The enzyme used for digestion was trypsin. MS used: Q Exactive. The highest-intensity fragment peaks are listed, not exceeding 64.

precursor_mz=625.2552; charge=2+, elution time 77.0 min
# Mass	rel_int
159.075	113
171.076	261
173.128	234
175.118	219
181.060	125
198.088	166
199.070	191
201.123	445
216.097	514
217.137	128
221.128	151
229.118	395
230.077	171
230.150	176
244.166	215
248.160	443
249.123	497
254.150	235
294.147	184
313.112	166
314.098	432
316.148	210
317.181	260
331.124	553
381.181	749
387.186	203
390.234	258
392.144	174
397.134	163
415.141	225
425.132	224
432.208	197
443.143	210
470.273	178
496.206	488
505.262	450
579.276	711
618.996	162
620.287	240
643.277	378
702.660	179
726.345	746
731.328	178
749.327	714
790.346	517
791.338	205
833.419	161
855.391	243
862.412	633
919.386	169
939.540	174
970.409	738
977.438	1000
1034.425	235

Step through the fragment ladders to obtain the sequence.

A precursor at m/z 625.2552 with charge 2+ means a neutral mass of 1248.496 Da.

y ions in order from the C-terminus, measured from water plus a proton (19.018):
y2 294.147: +275.129 = a gap that could be F + Q, or K + M(+15.99)
y3 381.181: +87.034 = S
y4 496.206: +115.025 = D
y5 643.277: +147.071 = F
y6 790.346: +147.069 = F
y7 919.386: +129.040 = E
MH+ exceeds the last y ion by 330.12, corresponding to a gap of unknown composition

With a proton (1.007) as the starting point, the b ladder from the N-terminus reads:
b2 216.097: +215.090 = a gap that could be N + T, or Q + S
b3 331.124: +115.027 = D

Result: {215.090}DEFFDS{275.129}, incomplete where a mass is shown.

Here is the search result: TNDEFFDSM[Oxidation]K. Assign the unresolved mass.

Gap 215.090 -> TN (215.091)
Gap 275.129 -> M[Oxidation]K (275.130)
Whole peptide: calculated 1248.497 Da, measured 1248.496.

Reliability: secure
Peak labels: 198.088: b2-H2O, 199.070: b2-NH3, 216.097: b2, 230.150: y2-CH4SO, 294.147: y2, 313.112: b3-H2O, 314.098: b3-NH3, 317.181: y3-CH4SO, 331.124: b3, 381.181: y3, 392.144: int(DEF), 432.208: y4-CH4SO, 443.143: b4-NH3, 496.206: y4, 579.276: y5-CH4SO, 643.277: y5, 726.345: y6-CH4SO, 790.346: y6, 855.391: y7-CH4SO, 919.386: y7, 970.409: y8-CH4SO
Apparently also in the isolation window: ASIDIEDDGSVK (2+, m/z 624.80): 159.075: b2, 387.186: b4, 390.234: y4, 505.262: y5, 620.287: y6, 749.327: y7, 862.412: y8, 977.438: y9